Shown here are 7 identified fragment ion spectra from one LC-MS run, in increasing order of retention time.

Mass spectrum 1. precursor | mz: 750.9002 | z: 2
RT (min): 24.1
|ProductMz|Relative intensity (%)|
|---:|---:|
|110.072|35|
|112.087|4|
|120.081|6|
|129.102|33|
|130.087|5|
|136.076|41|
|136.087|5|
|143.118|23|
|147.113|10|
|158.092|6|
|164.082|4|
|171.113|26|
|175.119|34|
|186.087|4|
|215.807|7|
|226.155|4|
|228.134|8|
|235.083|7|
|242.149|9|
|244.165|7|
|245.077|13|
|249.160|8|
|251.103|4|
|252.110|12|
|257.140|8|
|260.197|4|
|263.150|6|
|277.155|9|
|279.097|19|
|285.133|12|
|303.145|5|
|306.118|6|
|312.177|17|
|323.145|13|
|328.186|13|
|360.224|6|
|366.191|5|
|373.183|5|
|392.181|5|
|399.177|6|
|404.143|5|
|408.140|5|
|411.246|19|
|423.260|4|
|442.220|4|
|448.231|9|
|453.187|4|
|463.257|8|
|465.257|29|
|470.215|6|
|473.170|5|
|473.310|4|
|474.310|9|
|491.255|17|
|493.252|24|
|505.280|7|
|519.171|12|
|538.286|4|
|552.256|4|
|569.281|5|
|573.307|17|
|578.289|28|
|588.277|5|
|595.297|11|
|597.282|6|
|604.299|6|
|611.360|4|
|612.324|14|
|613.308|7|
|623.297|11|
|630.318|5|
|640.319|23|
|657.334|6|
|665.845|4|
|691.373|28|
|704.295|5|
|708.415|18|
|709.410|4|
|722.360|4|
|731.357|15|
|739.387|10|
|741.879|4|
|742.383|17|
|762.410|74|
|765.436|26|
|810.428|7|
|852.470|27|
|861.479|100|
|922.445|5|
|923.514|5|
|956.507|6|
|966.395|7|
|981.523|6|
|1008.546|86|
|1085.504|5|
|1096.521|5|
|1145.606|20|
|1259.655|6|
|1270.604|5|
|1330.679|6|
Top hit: AVANHFVALSTNTR (confident)
Chemical formula: C65H105N21O20 | Error: +0.9 ppm | Protein match: Glucose-6-phosphate isomerase (PGI, A7LKP5)
Annotation: y8 = 861.479, y9 = 1008.546, y7 = 762.410, imm H = 110.072, y1 = 175.119, a5 = 465.257, y6 = 691.373, y5 = 578.289, b2 = 171.113, b5 = 493.252, a2 = 143.118, b6 = 640.319, y10 = 1145.606, p-NH3++ = 742.383, y10++ = 573.307, y4 = 491.255, a6 = 612.324, internal ANH = 323.145, internal NH = 252.110, internal HF = 285.133, b6-NH3 = 623.297, b7 = 739.387, b3 = 242.149, internal HF-CO = 257.140, b8 = 810.428, internal ANHF = 470.215, y1-NH3 = 158.092, internal NHF = 399.177, y11 = 1259.655, y12-NH3++ = 657.334, imm F = 120.081, y12 = 1330.679, b9 = 923.514, y3-NH3 = 373.183, internal AN = 186.087, b7-NH3 = 722.360, y12++ = 665.845, imm R-NH3 = 112.087

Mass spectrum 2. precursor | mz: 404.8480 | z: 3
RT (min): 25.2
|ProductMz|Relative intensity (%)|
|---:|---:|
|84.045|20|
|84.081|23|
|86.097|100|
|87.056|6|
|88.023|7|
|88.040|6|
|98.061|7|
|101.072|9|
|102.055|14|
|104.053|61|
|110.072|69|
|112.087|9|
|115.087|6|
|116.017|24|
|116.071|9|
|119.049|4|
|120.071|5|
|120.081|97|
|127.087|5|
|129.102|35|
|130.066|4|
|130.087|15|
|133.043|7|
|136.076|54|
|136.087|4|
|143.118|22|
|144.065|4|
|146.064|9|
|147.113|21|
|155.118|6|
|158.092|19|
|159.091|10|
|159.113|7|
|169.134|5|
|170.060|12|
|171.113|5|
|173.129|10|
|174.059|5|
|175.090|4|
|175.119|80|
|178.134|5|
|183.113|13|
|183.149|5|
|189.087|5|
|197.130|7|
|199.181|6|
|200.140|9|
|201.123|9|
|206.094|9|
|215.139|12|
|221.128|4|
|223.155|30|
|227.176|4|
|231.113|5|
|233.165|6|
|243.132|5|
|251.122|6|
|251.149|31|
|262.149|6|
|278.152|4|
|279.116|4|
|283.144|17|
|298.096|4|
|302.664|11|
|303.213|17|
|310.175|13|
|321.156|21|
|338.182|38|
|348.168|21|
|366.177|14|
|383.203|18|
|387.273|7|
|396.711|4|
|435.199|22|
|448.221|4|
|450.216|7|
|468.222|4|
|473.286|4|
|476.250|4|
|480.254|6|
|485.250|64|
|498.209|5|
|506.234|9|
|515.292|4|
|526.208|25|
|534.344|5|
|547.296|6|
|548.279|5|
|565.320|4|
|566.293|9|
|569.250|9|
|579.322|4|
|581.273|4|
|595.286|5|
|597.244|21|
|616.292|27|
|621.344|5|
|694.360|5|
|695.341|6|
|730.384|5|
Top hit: HIDC[Carbamidomethyl]AMFYR (confident)
Chemical formula: C53H77N15O14S2 | Error: +0.5 ppm | Protein match: Aldo keto reductase family 1 member B4 (EmuJ_000156400, A0A087VZW9)
Annotation: imm L/I = 86.097, imm F = 120.081, y1 = 175.119, imm H = 110.072, y3 = 485.250, imm M = 104.053, imm Y = 136.076, y2 = 338.182, b2 = 251.149, a2 = 223.155, y4 = 616.292, b4 = 526.208, b3-H2O = 348.168, b5 = 597.244, y2-NH3 = 321.156, y1-NH3 = 158.092, b3 = 366.177, a5 = 569.250, imm R-NH3 = 112.087, imm C(cam) = 133.043, internal MF-CO = 251.122, imm D = 88.040, y3++ = 243.132, a4 = 498.209, y3-NH3 = 468.222, internal MF = 279.116

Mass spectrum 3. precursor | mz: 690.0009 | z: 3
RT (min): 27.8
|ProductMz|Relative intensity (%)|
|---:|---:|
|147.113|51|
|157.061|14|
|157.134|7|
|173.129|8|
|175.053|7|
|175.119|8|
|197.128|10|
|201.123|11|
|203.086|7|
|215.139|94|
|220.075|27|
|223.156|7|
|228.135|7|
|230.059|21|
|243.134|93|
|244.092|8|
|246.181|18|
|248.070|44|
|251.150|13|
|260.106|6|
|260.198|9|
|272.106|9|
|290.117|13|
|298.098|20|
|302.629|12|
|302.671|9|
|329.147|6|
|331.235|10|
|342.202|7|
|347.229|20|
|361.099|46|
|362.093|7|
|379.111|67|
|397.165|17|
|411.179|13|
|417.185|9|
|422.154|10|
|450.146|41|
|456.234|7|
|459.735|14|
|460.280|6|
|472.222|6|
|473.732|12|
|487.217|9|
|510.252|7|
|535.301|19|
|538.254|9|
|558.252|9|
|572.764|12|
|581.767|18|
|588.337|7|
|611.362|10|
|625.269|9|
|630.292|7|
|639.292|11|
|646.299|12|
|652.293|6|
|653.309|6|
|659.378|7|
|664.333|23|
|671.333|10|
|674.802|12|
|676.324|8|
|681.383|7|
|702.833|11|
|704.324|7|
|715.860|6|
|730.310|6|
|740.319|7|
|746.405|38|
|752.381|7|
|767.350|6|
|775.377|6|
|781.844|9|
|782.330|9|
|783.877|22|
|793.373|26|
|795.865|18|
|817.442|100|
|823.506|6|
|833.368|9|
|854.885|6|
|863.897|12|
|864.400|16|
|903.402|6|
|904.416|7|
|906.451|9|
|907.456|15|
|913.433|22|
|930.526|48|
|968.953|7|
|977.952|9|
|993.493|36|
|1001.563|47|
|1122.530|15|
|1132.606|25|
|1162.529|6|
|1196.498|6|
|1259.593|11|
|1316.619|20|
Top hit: LEVC[Carbamidomethyl]HLGHESLEEGMTVK (confident)
Chemical formula: C87H142N24O30S2 | Error: +2.1 ppm | Protein match: Calpain (EmuJ_000719700, A0A068YBR8)
Annotation: a2 = 215.139, b2 = 243.134, y1 = 147.113, y9 = 993.493, y7 = 793.373, y6 = 664.333, y16++ = 913.433, y14++ = 783.877, y12 = 1316.619, y3 = 347.229, y2 = 246.181, b14++ = 795.865, b10++ = 581.767, internal VC[Carbamidomethyl]H = 397.165, y15++ 13C = 864.400, y10 = 1122.530, internal GMT = 290.117, internal C[Carbamidomethyl]HL = 411.179, b10-H2O++ = 572.764, b8++ = 473.732, y15++ = 863.897, y11 = 1259.593, b5 = 639.292, b12++ = 702.833, y17++ = 977.952, b9++ = 538.254, internal GMT-H2O = 272.106, b6 = 752.381, b3 = 342.202, y17-H2O++ = 968.953, internal VC[Carbamidomethyl]HL = 510.252, b13++ = 767.350, b10 = 1162.529, y15-H2O++ = 854.885

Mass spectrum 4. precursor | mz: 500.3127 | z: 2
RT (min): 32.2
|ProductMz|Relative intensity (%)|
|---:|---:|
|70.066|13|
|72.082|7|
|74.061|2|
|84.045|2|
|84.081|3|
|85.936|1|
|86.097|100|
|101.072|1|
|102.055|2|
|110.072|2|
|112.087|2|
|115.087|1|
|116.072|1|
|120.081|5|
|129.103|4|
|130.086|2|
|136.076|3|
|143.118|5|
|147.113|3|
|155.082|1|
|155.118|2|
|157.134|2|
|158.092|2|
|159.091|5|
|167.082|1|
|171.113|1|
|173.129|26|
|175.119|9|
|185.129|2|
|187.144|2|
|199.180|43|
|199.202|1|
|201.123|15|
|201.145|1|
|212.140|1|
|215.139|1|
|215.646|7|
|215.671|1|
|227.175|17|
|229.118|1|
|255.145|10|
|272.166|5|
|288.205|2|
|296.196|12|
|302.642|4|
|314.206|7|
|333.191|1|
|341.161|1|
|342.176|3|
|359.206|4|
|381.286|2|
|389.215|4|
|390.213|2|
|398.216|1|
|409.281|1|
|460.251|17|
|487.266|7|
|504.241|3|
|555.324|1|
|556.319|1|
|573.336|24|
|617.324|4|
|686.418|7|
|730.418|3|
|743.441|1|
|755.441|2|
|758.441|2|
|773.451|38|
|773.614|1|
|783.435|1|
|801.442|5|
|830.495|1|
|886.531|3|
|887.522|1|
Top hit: LLSILTSPR (confident)
Chemical formula: C45H82N12O13 | Error: -1.6 ppm | Protein match: Succinate-semialdehyde dehydrogenase, mitochondrial (EmuJ_000329900, A0A068XTC5)
Annotation: imm L/I = 86.097, a2 = 199.180, y7 = 773.451, internal LS-CO = 173.129, y5 = 573.336, b2 = 227.175, y4 = 460.251, internal LS = 201.123, imm P = 70.066, b3-H2O = 296.196, y2-NH3 = 255.145, y1 = 175.119, b3 = 314.206, y6 = 686.418, y3 = 359.206, y8 = 886.531, y3-NH3 = 342.176, y7-H2O = 755.441, imm R-NH3 = 112.087, imm T = 74.061, internal LT-CO = 187.144, y1-NH3 = 158.092, y5-H2O = 555.324, b4-H2O = 409.281, internal LT = 215.139

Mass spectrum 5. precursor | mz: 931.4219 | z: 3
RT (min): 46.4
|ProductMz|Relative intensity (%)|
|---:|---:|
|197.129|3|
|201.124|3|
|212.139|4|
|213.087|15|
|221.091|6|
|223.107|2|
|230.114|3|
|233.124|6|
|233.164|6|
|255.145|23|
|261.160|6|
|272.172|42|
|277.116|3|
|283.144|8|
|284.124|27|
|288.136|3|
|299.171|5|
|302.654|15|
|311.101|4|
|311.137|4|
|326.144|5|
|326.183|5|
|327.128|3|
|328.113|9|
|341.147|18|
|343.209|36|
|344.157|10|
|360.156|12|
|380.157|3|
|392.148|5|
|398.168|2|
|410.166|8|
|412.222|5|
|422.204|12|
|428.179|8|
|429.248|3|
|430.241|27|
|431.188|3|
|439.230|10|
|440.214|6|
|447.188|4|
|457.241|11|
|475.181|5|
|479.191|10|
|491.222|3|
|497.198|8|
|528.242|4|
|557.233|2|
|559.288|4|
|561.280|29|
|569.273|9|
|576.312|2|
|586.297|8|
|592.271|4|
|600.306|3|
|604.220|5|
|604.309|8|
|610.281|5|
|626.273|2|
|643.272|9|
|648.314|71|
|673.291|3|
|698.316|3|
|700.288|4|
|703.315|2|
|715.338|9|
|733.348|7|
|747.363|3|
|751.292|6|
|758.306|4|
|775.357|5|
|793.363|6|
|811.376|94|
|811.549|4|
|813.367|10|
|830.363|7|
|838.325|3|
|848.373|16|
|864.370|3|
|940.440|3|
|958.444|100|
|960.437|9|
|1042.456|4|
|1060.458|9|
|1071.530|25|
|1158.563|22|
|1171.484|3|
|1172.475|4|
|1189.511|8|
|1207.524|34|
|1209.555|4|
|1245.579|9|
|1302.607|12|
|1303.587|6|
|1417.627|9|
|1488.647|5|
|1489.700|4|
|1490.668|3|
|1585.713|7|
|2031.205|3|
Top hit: GTGQLFEDPDFPADGSSLFYSMSAPR (confident)
Chemical formula: C124H178N30O42S | Error: +0.1 ppm | Protein match: Calpain A (EmuJ_000911200, A0A068Y9K5)
Annotation: y8 = 958.444, y7 = 811.376, y6 = 648.314, y2 = 272.172, y3 = 343.209, b11 = 1207.524, y5 = 561.280, y4 = 430.241, internal PAD = 284.124, y9 = 1071.530, y2-NH3 = 255.145, y10 = 1158.563, internal PADG = 341.147, b8 = 848.373, internal DP = 213.087, y12 = 1302.607, internal PDF = 360.156, b5 = 457.241, b5-H2O = 439.230, b4 = 344.157, b7-H2O = 715.338, b10 = 1060.458, internal PDFPAD = 643.272, internal DPD = 328.113, y13 = 1417.627, y11 = 1245.579, b11-H2O = 1189.511, internal FY-CO = 283.144, b6-H2O = 586.297, b6 = 604.309, internal PADGS = 428.179, y15 = 1585.713, b7 = 733.348, b8-H2O = 830.363, b5-NH3 = 440.214, y15++ = 793.363, internal LF-CO = 233.164, internal LF = 261.160, internal FED = 392.148, y3-NH3 = 326.183, internal DPDF = 475.181, internal GQL = 299.171, b4-H2O = 326.144, internal FY = 311.137, internal PDFPA = 528.242, b10-H2O = 1042.456, y8-H2O = 940.440, a5 = 429.248, b4-NH3 = 327.128, internal FYS-H2O = 380.157, internal SL = 201.124, internal FE = 277.116, a6 = 576.312, internal FYS = 398.168

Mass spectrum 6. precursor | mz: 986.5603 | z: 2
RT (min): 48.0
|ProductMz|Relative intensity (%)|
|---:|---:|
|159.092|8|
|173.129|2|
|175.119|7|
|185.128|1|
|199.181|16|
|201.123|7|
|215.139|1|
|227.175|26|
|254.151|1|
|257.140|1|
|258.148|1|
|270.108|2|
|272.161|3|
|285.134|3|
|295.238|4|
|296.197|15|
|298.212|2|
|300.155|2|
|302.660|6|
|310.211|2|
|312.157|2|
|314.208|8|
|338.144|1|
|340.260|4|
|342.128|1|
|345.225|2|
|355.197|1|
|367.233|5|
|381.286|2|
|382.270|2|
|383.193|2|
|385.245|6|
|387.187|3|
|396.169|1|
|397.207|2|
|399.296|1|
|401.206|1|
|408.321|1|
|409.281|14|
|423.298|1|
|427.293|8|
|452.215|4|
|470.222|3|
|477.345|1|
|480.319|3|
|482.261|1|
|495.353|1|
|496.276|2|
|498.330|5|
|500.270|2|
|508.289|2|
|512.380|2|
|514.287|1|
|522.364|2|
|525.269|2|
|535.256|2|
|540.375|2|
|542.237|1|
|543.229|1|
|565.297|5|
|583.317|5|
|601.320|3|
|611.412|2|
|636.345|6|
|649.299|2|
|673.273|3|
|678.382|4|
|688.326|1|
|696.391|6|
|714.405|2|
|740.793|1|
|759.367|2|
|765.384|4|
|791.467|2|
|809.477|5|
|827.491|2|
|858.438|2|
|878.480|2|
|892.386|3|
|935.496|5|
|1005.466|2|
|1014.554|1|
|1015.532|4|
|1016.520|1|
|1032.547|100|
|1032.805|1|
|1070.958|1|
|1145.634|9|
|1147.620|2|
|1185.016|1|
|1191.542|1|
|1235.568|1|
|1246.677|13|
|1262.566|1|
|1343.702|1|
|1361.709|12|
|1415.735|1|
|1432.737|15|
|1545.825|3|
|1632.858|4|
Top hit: ILLSLADTIPGLEQYAVR (confident)
Chemical formula: C90H150N22O27 | Error: +1.0 ppm | Protein match: T-complex protein 1 subunit theta (EmuJ_000683800, A0A068YAT9)
Annotation: y9 = 1032.547, b2 = 227.175, a2 = 199.181, internal LLS-H2O = 296.197, y13 = 1432.737, b4-H2O = 409.281, y11 = 1246.677, y12 = 1361.709, y10 = 1145.634, internal LLS = 314.208, b4 = 427.293, internal LS = 201.123, y1 = 175.119, internal LSLA = 385.245, y5 = 636.345, b8-H2O = 809.477, y8 = 935.496, y6 = 765.384, b3 = 340.260, y15 = 1632.858, internal SLAD = 387.187, internal SLA = 272.161, y14 = 1545.825, internal LS-CO = 173.129, b8 = 827.491, internal PGLEQ = 525.269, b5-H2O = 522.364, b5 = 540.375, internal PGLE = 397.207, internal LAD = 300.155, y4 = 508.289, y3 = 345.225, b6 = 611.412, y7 = 878.480, a5 = 512.380, internal SLA-H2O = 254.151, a4 = 399.296, internal PGLEQY = 688.326, internal LADT = 401.206, internal LA = 185.128, internal TI = 215.139, y12-H2O = 1343.702
Another precursor seems to contribute: HFEQMPEDAIVC[Carbamidomethyl]NIGHFDVEVDVAWLNENC[Carbamidomethyl]VEK, charge 4, m/z 986.70; its peaks: b2 = 285.134, y4 = 535.256, b4 = 542.237, y5 = 649.299, b5 = 673.273, y7 = 892.386, y8 = 1005.466, y9 = 1191.542

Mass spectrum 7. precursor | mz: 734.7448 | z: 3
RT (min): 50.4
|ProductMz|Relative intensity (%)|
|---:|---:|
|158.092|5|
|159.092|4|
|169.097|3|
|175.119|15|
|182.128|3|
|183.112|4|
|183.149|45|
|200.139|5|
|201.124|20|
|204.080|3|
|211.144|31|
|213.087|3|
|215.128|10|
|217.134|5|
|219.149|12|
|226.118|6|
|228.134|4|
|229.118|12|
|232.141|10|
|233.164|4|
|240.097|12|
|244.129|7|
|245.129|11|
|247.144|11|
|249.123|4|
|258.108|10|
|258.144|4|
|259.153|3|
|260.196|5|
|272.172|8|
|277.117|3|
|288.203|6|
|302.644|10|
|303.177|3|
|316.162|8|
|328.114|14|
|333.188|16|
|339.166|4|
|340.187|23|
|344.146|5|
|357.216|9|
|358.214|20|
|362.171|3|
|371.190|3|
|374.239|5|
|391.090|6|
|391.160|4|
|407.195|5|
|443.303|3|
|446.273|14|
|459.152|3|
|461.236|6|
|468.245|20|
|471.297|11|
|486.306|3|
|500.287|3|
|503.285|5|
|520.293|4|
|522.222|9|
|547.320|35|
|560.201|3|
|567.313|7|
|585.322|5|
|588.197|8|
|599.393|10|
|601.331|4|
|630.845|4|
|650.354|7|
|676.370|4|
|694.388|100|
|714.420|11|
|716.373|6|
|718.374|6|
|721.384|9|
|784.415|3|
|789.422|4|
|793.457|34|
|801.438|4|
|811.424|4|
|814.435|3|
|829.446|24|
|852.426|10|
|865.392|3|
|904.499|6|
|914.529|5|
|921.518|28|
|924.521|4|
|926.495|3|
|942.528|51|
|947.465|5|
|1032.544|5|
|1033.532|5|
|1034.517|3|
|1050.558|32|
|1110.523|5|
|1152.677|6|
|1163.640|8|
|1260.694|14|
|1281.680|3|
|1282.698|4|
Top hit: DLDKPFLLPIEQVFTITGR (confident)
Chemical formula: C103H164N24O29 | Error: +1.3 ppm | Protein match: Elongation factor Tu (EmuJ_000102600, A0A087VY79)
Annotation: y6 = 694.388, b8 = 942.528, internal LP-CO = 183.149, y5 = 547.320, y7 = 793.457, y9 = 1050.558, internal LP = 211.144, y8 = 921.518, b7 = 829.446, internal PIE = 340.187, internal PIEQ = 468.245, a2 = 201.124, internal PFL = 358.214, y3 = 333.188, y1 = 175.119, y4 = 446.273, y11 = 1260.694, b2 = 229.118, internal VF-CO = 219.149, internal EQ-H2O = 240.097, internal PF = 245.129, internal VF = 247.144, internal PFLL = 471.297, y4-NH3++ = 215.128, internal EQ = 258.108, y2 = 232.141, internal LDK = 357.216, y3-NH3 = 316.162, y10 = 1163.640, internal DK = 244.129, internal PIEQV = 567.313, b10 = 1152.677, a8 = 914.529, internal QV-CO = 200.139, y9-NH3 = 1033.532, y9-H2O = 1032.544, b3 = 344.146, internal PF-CO = 217.134, y1-NH3 = 158.092, internal FT = 249.123, y11++ = 630.845, b8-H2O = 924.521, b9++ = 520.293, internal QV = 228.134, internal KPFL = 486.306, internal IEQ = 371.190

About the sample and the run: This sample is of Echinococcus multilocularis origin. Vesicle tissue lysed in 8 M urea, reduced, alkylated, short SDS-PAGE, lane cut into five slices, in-gel trypsin digestion; nanoLC C18 40-min gradient on Q Exactive, data-dependent top-10 label-free acquisition. Conditions of this sample: material: metacestode vesicle tissue; method: nanoLC C18, Q Exactive, data-dependent label-free. The digest was prepared with trypsin. MS2 fragmentation method: HCD.